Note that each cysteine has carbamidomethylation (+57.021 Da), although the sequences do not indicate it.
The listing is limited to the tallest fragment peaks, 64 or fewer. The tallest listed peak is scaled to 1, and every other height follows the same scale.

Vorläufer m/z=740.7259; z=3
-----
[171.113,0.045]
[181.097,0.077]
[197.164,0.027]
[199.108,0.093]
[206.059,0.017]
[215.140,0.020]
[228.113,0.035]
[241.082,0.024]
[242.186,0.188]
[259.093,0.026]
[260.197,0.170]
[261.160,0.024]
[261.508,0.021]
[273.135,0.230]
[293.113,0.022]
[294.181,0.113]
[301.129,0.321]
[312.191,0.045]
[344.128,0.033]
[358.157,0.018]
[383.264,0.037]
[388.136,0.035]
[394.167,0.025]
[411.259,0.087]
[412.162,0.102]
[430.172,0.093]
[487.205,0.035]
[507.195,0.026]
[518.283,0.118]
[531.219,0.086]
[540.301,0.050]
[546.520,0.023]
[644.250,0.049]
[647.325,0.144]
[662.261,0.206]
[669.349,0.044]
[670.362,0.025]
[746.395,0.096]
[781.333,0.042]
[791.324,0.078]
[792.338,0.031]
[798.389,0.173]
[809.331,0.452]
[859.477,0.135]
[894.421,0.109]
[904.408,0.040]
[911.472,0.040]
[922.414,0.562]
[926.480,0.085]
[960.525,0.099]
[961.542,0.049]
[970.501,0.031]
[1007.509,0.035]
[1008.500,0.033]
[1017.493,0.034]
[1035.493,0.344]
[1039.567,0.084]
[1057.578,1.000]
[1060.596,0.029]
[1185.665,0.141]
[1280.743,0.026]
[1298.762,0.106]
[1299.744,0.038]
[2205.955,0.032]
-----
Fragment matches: 260.197 -> y2 +IK | 518.283 -> y4 +EE | 647.325 -> y5 +E | 746.395 -> y6 +V | 859.477 -> y7 +L | 960.525 -> y8 +T | 1057.578 -> y9 +P | 1185.665 -> y10 +K | 1298.762 -> y11 +L | 301.129 -> b2 +HY | 430.172 -> b3 +E | 531.219 -> b4 +T | 662.261 -> b5 +M | 809.331 -> b6 +F | 922.414 -> b7 +I | 1035.493 -> b8 +L | 242.186 -> y2-H2O | 1039.567 -> y9-H2O | 1280.743 -> y11-H2O | 412.162 -> b3-H2O | 644.250 -> b5-H2O | 791.324 -> b6-H2O | 904.408 -> b7-H2O | 1017.493 -> b8-H2O | 273.135 -> a2 | 781.333 -> a6 | 894.421 -> a7 | 1007.509 -> a8 | 171.113 -> int. PT-CO | 181.097 -> int. PT-H2O | 199.108 -> int. PT | 215.140 -> int. TL | 241.082 -> int. EE-H2O | 259.093 -> int. EE | 261.160 -> int. FI | 293.113 -> int. YE | 294.181 -> int. PTL-H2O | 312.191 -> int. PTL | 358.157 -> int. VEE | 388.136 -> int. EEE | 394.167 -> int. YET | 411.259 -> int. PTLV | 487.205 -> int. VEEE | 540.301 -> int. PTLVE | 669.349 -> int. PTLVEE | 670.362 -> int. PTLVEE 13C | 792.338 -> b6-H2O 13C | 961.542 -> y8 13C | 1008.500 -> a8 13C
Top hit: HYETMFILKPTLVEEEIK 99%
PTMs: none; Chemical formula: C103H162N22O30S; Explained intensity: 90%; Bond coverage: 14 of 17; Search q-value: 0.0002; Protein: Small ribosomal subunit protein bS6 (rpsF, P56013); Taxon: Helicobacter pylori; Measured neutral mass: 2219.156 Da

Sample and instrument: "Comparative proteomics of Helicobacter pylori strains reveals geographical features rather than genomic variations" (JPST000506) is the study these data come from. Recorded for this sample: organism: Helicobacter pylori. The peptides come from proteins digested with trypsin.